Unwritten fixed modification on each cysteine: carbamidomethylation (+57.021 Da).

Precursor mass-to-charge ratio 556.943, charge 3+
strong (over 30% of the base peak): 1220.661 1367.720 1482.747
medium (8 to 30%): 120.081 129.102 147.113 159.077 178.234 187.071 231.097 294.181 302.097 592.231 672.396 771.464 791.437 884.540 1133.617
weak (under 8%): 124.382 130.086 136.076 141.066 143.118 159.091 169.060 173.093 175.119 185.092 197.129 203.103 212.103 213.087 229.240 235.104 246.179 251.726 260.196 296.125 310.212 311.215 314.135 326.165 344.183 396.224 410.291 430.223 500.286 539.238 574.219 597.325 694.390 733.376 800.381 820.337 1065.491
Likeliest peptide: DADFSWRPPPPVER 0.99
Mods: none | Chemical formula: C76H109N21O22 | Calculated monoisotopic mass: 1667.8056 Da | Explained intensity: 66% | From protein: Transmembrane protein 131 (LOC113503111, A0A7E5WIX3)
What each peak is: 120.081 (imm F) | 159.077 (a2) | 159.091 (imm W) | 169.060 (b2-H2O) | 175.119 (y1) | 187.071 (b2) | 197.129 (internal-PV) | 294.181 (internal-PPV) | 302.097 (b3) | 396.224 (y7++) | 500.286 (y4) | 597.325 (y5) | 694.390 (y6) | 733.376 (y12-NH3++) | 791.437 (y7) | 1133.617 (y9) | 1220.661 (y10) | 1367.720 (y11) | 1482.747 (y12)

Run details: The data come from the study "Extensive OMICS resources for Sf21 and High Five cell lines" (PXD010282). Organisms in this study: Spodoptera frugiperda and Trichoplusia ni. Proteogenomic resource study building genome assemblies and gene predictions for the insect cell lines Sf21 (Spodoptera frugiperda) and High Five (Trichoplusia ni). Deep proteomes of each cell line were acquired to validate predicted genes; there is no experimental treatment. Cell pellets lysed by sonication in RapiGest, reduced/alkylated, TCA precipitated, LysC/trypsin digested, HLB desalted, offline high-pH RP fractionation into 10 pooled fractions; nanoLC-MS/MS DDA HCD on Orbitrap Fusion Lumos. Recorded for this sample: strain: High Five; material: cells; extract: tryptic peptides, high pH reversed-phase prefractionated; method: MaxQuant Andromeda peak list, HCD FTMS. Digestion of the proteins employed trypsin. Multiply charged fragments may be listed at their singly charged m/z, since the data were charge-deconvoluted.